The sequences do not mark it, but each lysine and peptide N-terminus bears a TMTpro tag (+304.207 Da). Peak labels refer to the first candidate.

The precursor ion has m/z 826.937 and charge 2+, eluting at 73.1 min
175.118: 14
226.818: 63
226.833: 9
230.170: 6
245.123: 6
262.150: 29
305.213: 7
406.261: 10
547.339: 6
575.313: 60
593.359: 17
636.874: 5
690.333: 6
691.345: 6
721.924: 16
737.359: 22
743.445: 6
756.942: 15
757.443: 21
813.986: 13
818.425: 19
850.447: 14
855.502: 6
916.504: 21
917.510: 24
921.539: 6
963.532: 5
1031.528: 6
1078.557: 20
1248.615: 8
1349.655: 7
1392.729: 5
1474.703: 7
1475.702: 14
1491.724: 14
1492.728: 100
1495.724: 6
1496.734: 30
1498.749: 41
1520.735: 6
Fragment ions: {"175.118": "y1", "245.123": "y2-17", "262.150": "y2", "305.213": "whole tag", "406.261": "b1", "575.313": "y5", "690.333": "y6", "737.359": "b4", "818.425": "parent-17^2+", "850.447": "b5", "916.504": "y8", "917.510": "y8 M+1", "963.532": "b6", "1031.528": "y9", "1078.557": "b7"}
Candidate: TSEDLLDLAESR, high, 99%
Calculated mass: 1651.8589 Da; Matched intensity: 38%; Bonds covered: 8 of 11; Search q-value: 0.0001; Precursor neutral mass: 1651.859 Da

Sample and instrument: For digestion, trypsin was used. Acquired on Orbitrap Fusion Lumos.